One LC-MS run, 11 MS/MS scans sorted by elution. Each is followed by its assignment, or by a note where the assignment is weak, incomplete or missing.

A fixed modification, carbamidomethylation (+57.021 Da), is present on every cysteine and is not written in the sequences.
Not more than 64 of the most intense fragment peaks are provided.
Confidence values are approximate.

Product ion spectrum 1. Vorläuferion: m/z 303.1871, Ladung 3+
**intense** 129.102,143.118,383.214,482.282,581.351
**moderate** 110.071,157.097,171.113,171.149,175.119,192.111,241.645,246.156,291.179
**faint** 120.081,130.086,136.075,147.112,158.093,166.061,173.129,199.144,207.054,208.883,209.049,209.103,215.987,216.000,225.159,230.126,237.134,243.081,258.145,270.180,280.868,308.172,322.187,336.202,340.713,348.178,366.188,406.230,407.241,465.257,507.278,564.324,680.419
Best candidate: GVAVVVHAR
Conf.: firm, 99%
Also possible: none found
Modifications: none; Intensity explained: 90%; Precursor neutral mass: 906.539 Da
Annotation: y1 +R = 175.119, y2 +A = 246.156, y3 +H = 383.214, y3++ = 192.111, y4 +V = 482.282, y4++ = 241.645, y5 +V = 581.351, y5++ = 291.179, y6 +V = 680.419, y6++ = 340.713, b2 +GV = 157.097, y1-NH3 = 158.093, y3-NH3 = 366.188, y4-NH3 = 465.257, y5-NH3 = 564.324, a2 = 129.102, int(VA-CO) = 143.118, int(VA) = 171.113, int(VV-CO) = 171.149, int(VV) = 199.144, int(HA) = 209.103, int(VH) = 237.134, int(VAV) = 270.180, int(VHA) = 308.172, int(VVH) = 336.202, int(VVHA) = 407.241, immonium H = 110.071

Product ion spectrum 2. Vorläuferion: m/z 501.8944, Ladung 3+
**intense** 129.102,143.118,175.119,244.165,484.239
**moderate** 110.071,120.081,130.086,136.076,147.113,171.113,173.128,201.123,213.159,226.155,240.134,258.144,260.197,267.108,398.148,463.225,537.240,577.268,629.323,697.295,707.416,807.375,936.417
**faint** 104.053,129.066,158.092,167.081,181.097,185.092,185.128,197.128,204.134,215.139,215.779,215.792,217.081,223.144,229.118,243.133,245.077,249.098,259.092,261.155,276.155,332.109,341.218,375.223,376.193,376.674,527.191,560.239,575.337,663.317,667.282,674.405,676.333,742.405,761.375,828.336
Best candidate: GIMEHEMVNSSNR
Conf.: firm, 99%
Also possible: none found
Modifications: none; Intensity explained: 32%; Precursor neutral mass: 1502.661 Da
Annotation: y1 +R = 175.119, y3 +SN = 376.193, y4 +S = 463.225, y5 +N = 577.268, y6 +V = 676.333, y7 +M = 807.375, y8 +E = 936.417, y9++ +H = 537.240, y11++ +ME = 667.282, b2 +GI = 171.113, b6 = 697.295, b7 +M = 828.336, y1-NH3 = 158.092, y5-NH3 = 560.239, a2 = 143.118, int(MEH) = 398.148, int(MEHE) = 527.191, immonium M = 104.053, immonium H = 110.071

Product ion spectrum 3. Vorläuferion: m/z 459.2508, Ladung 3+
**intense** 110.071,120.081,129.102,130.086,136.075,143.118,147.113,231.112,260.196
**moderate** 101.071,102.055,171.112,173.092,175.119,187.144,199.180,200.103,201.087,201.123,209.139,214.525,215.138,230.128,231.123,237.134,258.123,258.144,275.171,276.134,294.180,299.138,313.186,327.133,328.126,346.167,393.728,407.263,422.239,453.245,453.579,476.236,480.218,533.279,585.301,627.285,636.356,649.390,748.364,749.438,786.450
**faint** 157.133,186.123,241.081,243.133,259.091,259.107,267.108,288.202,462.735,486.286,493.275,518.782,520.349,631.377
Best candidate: QFEGKHELLFK
Conf.: firm, 99%
Also possible: none found
Modifications: none; Intensity explained: 42%; Precursor neutral mass: 1374.731 Da
Annotation: y1 +K = 147.113, y2 +F = 294.180, y3 +L = 407.263, y4 +L = 520.349, y5 +E = 649.390, y6 +H = 786.450, y6++ = 393.728, y8++ +GK = 486.286, b2 +QF = 276.134, y1-H2O = 129.102, y1-NH3 = 130.086, y5-H2O = 631.377, b2-H2O = 258.123, b2-NH3 = 259.107, b8-H2O++ = 476.236, a1 = 101.071, prec-H2O+++ = 453.245, int(HELL) = 493.275, immonium E = 102.055, immonium H = 110.071, immonium F = 120.081

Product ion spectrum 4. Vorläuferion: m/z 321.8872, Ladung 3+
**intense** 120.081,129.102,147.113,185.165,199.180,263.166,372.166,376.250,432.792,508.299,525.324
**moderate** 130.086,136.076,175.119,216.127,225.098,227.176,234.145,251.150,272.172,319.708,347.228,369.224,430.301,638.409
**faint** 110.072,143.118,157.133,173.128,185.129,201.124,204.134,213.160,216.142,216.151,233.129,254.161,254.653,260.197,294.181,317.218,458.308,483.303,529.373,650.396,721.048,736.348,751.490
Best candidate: VILLPRPR
Conf.: firm, 99%
Also possible: none found
Modifications: none; Intensity explained: 55%; Precursor neutral mass: 962.640 Da
Annotation: y1 +R = 175.119, y2 +P = 272.172, y4 +PR = 525.324, y4++ = 263.166, y5 +L = 638.409, y5++ = 319.708, y6 +L = 751.490, y6++ = 376.250, y7++ +I = 432.792, b2 +VI = 213.160, y2-H2O = 254.161, y4-NH3 = 508.299, y4-NH3++ = 254.653, a2 = 185.165, int(IL-CO) = 199.180, int(IL) = 227.176

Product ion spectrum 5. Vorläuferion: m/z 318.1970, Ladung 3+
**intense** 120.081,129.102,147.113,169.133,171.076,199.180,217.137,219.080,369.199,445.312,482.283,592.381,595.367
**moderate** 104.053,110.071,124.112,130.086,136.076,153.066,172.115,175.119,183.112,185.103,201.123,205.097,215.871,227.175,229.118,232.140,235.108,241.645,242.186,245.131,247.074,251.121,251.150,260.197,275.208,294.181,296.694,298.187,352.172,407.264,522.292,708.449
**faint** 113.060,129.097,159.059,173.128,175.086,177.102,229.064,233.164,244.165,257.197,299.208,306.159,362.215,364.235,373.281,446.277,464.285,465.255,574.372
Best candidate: LMIILHGR
Conf.: firm, 99%
Also possible: none found
Modifications: none; Intensity explained: 34%; Precursor neutral mass: 951.569 Da
Annotation: y1 +R = 175.119, y2 +G = 232.140, y3 +H = 369.199, y3++ = 185.103, y4 +L = 482.283, y4++ = 241.645, y5 +I = 595.367, y5++ = 298.187, y6 +I = 708.449, b2 +LM = 245.131, y3-NH3 = 352.172, y4-NH3 = 465.255, a2 = 217.137, int(ILH) = 364.235, immonium M = 104.053, immonium H = 110.071

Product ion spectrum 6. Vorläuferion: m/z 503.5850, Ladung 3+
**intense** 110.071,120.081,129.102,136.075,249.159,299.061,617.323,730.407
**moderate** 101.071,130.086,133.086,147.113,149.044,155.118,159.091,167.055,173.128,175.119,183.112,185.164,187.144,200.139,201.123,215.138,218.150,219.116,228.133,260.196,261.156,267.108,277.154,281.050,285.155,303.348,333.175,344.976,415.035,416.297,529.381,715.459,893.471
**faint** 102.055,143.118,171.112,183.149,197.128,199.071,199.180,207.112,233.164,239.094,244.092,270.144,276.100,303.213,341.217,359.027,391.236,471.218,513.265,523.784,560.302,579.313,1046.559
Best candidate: M[Oxidation]VDTSDEWILKR
Conf.: good, 90%
Also possible: none found
Modifications: oxidation on M1; Intensity explained: 16%; Precursor neutral mass: 1507.733 Da
Annotation: y1 +R = 175.119, y2 +K = 303.213, y3 +L = 416.297, y4 +I = 529.381, y5 +W = 715.459, y8 +SDE = 1046.559, y8++ = 523.784, y3-NH3++ = 200.139, b2-CH4SO = 183.112, a2 = 219.116, immonium E = 102.055, immonium W = 159.091

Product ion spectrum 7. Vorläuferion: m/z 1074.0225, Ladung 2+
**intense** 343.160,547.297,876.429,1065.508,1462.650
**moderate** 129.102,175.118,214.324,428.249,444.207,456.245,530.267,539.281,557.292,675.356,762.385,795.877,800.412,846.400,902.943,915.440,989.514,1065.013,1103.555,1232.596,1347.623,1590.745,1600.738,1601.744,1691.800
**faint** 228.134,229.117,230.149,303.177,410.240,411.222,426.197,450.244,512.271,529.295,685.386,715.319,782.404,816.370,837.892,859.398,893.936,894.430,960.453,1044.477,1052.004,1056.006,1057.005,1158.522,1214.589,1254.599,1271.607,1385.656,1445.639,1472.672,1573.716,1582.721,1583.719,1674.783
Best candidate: GGLDLTKDDENINSQPFQR
Conf.: firm, 99%
Also possible: none found
Modifications: none; Intensity explained: 90%; Precursor neutral mass: 2146.030 Da
Annotation: y1 +R = 175.118, y2 +Q = 303.177, y3 +F = 450.244, y4 +P = 547.297, y5 +Q = 675.356, y6 +S = 762.385, y7 +N = 876.429, y8 +I = 989.514, y9 +N = 1103.555, y10 +E = 1232.596, y11 +D = 1347.623, y12 +D = 1462.650, y13 +K = 1590.745, y13++ = 795.877, y14 +T = 1691.800, y14++ = 846.400, y15++ +L = 902.943, y16++ +D = 960.453, b3 +GGL = 228.134, b4 +D = 343.160, b5 +L = 456.245, b6 +T = 557.292, b7 +K = 685.386, b8 +D = 800.412, b9 +D = 915.440, b10 +E = 1044.477, b11 +N = 1158.522, b12 +I = 1271.607, b13 +N = 1385.656, b14 +S = 1472.672, b15 +Q = 1600.738, y4-NH3 = 530.267, y7-NH3 = 859.398, y10-H2O = 1214.589, y13-NH3 = 1573.716, y14-NH3++ = 837.892, y15-H2O++ = 893.936, y15-NH3++ = 894.430, b6-H2O = 539.281, b8-H2O = 782.404, b15-H2O = 1582.721, b15-NH3 = 1583.719, a5 = 428.249, a6 = 529.295, prec-H2O++ = 1065.013, prec-NH3++ = 1065.508, int(LD) = 229.117, int(TK) = 230.149, b15 iso1 = 1601.744

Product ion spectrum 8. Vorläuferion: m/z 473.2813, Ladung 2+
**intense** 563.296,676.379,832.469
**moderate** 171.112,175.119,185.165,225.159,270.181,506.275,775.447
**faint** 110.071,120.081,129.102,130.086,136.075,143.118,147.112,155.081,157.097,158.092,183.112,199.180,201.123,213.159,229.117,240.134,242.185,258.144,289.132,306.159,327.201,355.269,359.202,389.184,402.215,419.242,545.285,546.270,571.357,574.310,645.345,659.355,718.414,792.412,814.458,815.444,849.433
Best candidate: IGVIGSIMR
Conf.: firm, 99%
Also possible: none found
Modifications: none; Intensity explained: 89%; Precursor neutral mass: 944.548 Da
Annotation: y1 +R = 175.119, y2 +M = 306.159, y3 +I = 419.242, y4 +S = 506.275, y5 +G = 563.296, y6 +I = 676.379, y7 +V = 775.447, y8 +G = 832.469, b2 +IG = 171.112, b3 +V = 270.181, y1-NH3 = 158.092, y2-NH3 = 289.132, y3-NH3 = 402.215, y5-H2O = 545.285, y5-NH3 = 546.270, y6-NH3 = 659.355, y8-H2O = 814.458, y8-NH3 = 815.444, a2 = 143.118, a3 = 242.185, int(GV-CO) = 129.102, int(GV) = 157.097, int(SI-H2O) = 183.112, int(VI-CO) = 185.165, int(SI) = 201.123, int(VI) = 213.159, int(IGS-H2O) = 240.134, int(IGS) = 258.144, int(GVIG) = 327.201, int(GSIM) = 389.184

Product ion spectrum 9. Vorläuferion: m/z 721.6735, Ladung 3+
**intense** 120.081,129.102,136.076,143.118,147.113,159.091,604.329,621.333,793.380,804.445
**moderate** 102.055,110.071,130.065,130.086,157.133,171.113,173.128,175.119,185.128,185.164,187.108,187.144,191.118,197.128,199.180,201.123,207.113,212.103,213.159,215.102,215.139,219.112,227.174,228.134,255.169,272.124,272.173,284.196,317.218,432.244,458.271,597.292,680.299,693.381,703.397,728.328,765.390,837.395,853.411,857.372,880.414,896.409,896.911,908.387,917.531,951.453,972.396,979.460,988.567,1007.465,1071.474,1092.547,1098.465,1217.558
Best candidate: IHEENGIWLVDEMTM[Oxidation]TTK
Conf.: good, 95%
Also possible: none found
Modifications: oxidation on M15; Intensity explained: 33%; Precursor neutral mass: 2161.999 Da
Annotation: y1 +K = 147.113, y5 = 597.292, y6 +M = 728.328, y7 +E = 857.372, y8 +D = 972.396, y9 +V = 1071.474, b6 = 680.299, b7 +I = 793.380, b8 +W = 979.460, b9 +L = 1092.547, y1-H2O = 129.102, y1-NH3 = 130.086, y4-CH4SO = 432.244, y9-CH4SO = 1007.465, a7 = 765.390, immonium E = 102.055, immonium H = 110.071, immonium W = 159.091

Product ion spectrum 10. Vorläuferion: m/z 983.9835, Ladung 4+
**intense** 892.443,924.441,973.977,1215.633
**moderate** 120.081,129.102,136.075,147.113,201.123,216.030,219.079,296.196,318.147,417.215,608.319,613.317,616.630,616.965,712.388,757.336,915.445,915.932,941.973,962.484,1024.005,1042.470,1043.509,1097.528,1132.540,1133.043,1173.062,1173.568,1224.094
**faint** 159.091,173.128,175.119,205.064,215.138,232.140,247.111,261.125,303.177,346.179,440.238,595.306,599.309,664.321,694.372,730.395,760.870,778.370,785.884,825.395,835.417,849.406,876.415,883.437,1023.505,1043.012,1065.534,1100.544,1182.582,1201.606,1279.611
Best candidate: VTITDTVSGLESGYFVAM[Oxidation]VVPTEGTM[Oxidation]PGVLANSHHAGR
Conf.: good, 90%
Also possible: none found
Modifications: oxidation on M18 and oxidation on M26; Intensity explained: 77%; Precursor neutral mass: 3931.905 Da
Annotation: y1 +R = 175.119, y2 +G = 232.140, y3 +A = 303.177, y4 +H = 440.238, y6 +SH = 664.321, y7 +N = 778.370, y8 +A = 849.406, y9 +L = 962.484, y12 +PGV = 1215.633, y12++ = 608.319, y15++ +GTM[Oxidation] = 760.870, y16++ +E = 825.395, y18++ +PT = 924.441, y18+++ = 616.630, y19++ +V = 973.977, y20++ +V = 1023.505, y22++ +AM[Oxidation] = 1132.540, y34+++ = 1173.568, b2 +VT = 201.123, b7 = 730.395, y12-H2O++ = 599.309, y18-CH4SO++ = 892.443, y18-H2O++ = 915.445, y18-NH3++ = 915.932, y19-CH4SO++ = 941.973, y22-CH4SO++ = 1100.544, y23-H2O++ = 1173.062, b3-H2O = 296.196, b6-H2O = 613.317, b7-H2O = 712.388, a2 = 173.128, int(TI) = 215.138, int(AM[Oxidation]) = 219.079, int(M[Oxidation]V) = 247.111, int(VAM[Oxidation]) = 318.147, int(M[Oxidation]VV) = 346.179, int(VAM[Oxidation]V) = 417.215, immonium F = 120.081, immonium Y = 136.075, y18+++ iso1 = 616.965, y20++ iso1 = 1024.005, y22++ iso1 = 1133.043

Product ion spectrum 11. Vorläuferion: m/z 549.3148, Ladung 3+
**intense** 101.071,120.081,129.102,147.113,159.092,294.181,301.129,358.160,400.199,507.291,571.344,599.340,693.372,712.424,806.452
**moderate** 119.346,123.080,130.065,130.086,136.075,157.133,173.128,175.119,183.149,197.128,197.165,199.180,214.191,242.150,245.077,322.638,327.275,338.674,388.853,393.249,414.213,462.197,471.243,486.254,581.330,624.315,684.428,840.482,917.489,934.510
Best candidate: KIDELLQLWNVFK
Conf.: tentative, 50%
Also possible: KIDELLQIWNVFK [tentative, 50%]
Leucine and isoleucine cannot be told apart here.
Precursor neutral mass: 1644.923 Da
Annotation for the first candidate: y1 +K = 147.113, y2 +F = 294.181, y3 +V = 393.249, y3++ = 197.128, y4 +N = 507.291, y5 +W = 693.372, y6 +L = 806.452, y7 +Q = 934.510, b4 = 486.254, b5 +L = 599.340, b6 +L = 712.424, b7 +Q = 840.482, y1-H2O = 129.102, y1-NH3 = 130.086, y5-NH3++ = 338.674, y7-NH3 = 917.489, b5-H2O = 581.330, a2 = 214.191, a5 = 571.344, a6 = 684.428, int(LQ) = 242.150, int(DE) = 245.077, int(WN) = 301.129, int(IDE) = 358.160, int(WNV) = 400.199, int(LWN) = 414.213, int(IDEL) = 471.243, immonium Q = 101.071, immonium F = 120.081, immonium W = 159.092

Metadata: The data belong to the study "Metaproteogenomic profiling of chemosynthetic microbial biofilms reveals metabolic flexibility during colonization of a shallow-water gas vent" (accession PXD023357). Metaproteogenomic study of filamentous chemosynthetic microbial biofilms at a shallow-water CO2/H2S gas vent, comparing a young biofilm (grown 4 days on glass slides) with an established filament community on rocks. One sample of each stage was analysed by label-free metaproteomics, with metagenomes used for protein identification. The sample: organism: microbial mat metagenome (Epsilon- and Gammaproteobacteria); material: filamentous microbial biofilm; setting: shallow-water marine gas vent, about 3 m depth; extract: total protein, Laemmli buffer and urea, in-gel trypsin digest; method: label-free nanoLC-MS/MS, C18, Q Exactive HF, data-dependent acquisition. Peptides were generated by digestion with trypsin.